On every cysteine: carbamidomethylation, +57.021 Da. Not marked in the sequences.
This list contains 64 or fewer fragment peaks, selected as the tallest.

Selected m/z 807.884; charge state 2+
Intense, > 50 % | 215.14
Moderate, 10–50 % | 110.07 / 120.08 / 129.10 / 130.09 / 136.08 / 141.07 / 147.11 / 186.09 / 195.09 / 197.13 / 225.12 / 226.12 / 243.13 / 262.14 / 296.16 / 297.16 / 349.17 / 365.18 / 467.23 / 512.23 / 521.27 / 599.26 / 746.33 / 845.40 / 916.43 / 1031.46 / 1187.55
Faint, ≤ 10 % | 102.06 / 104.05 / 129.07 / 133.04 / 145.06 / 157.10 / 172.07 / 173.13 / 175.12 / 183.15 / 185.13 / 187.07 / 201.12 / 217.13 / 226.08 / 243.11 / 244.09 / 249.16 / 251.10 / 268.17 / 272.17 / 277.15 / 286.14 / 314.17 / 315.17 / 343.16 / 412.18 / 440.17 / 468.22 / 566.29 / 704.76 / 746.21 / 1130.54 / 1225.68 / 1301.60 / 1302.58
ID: ELANGVDAVFSYSDK
Estimated confidence: firm, 99%
Also possible: none found
Explained intensity: 69%
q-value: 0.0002
Species: Salmo salar
Measured neutral mass: 1613.753 Da
Order not shown by the fragments: E1-L2
Ion assignments:
ion	m/z
y1	147.11
y2	262.14
y3	349.17
y4	512.23
y5	599.26
y6	746.33
y7	845.40
y8	916.43
y9	1031.46
y10	1130.54
y11	1187.55
y12	1301.60
b2	243.13
b3	314.17
y1-H2O	129.10
y1-NH3	130.09
b2-H2O	225.12
b3-H2O	296.16
b5-H2O	467.23
b6-H2O	566.29
a1	102.06
a2	215.14
int. GV	157.10
int. NG	172.07
int. LA	185.13
int. AN	186.09
int. DA	187.07
int. ANG	243.11
int. SY	251.10
int. VDA	286.14
int. GVDA	343.16
immonium F	120.08
immonium Y	136.08

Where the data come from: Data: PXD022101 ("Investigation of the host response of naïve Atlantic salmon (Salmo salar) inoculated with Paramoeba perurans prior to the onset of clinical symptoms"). Source species: Salmo salar. Conditions of this sample: material: blood serum. Proteolysis was carried out with trypsin. Acquisition: HCD on Q Exactive.